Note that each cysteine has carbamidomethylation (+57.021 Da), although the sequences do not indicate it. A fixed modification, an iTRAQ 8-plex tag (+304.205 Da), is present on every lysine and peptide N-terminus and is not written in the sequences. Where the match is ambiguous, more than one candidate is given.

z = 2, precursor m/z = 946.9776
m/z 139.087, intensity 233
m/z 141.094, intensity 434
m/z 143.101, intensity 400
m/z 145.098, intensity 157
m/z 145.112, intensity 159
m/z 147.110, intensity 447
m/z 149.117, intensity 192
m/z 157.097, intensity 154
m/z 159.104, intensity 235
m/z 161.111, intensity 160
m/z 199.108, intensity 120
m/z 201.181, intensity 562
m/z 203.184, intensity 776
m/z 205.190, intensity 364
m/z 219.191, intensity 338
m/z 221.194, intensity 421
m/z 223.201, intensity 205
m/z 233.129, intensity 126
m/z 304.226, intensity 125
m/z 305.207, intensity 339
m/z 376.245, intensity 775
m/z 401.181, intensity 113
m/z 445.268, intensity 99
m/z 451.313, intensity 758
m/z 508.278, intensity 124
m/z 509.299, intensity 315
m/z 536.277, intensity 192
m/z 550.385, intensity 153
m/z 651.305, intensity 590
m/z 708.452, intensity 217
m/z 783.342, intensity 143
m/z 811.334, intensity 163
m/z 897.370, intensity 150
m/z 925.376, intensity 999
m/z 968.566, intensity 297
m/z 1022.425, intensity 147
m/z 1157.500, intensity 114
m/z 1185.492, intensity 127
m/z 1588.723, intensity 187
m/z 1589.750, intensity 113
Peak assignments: 451.31 -> y1 +K | 550.39 -> y2 +V | 708.45 -> y4 +GT | 968.57 -> y6 +PY | 376.25 -> b1 +A | 536.28 -> b2 +C | 651.31 -> b3 +D | 811.33 -> b4 +C | 925.38 -> b5 +N | 1022.43 -> b6 +P | 1185.49 -> b7 +Y | 508.28 -> a2 | 783.34 -> a4 | 1157.50 -> a7
Peptide: ACDCNPYGTVK
Certainty: 99%
Competing matches: none in contention
Modifications: only the fixed ones
Chemical formula: C66[13C]14H129N21[15N]2O25S2
Mass error: +1.3 ppm
Cleavages seen: 9 of 10
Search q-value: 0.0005
Observed mass: 1891.941 Da
Stretches of unproven order: G8-T9

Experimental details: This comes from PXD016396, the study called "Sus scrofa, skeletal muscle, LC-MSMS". Sampled organism(s): Sus scrofa domesticus. Sample details: run type: fraction series; strain: Duroc x Landrace x Large White crossbred; material: longissimus dorsi skeletal muscle; multiplexed diets: control (1.31% lysine), lysine deficiency (0.83% lysine), lysine rescue, pooled reference; fraction: 10. Proteolysis was carried out with trypsin. Fragmentation by HCD; spectra measured on Orbitrap Fusion.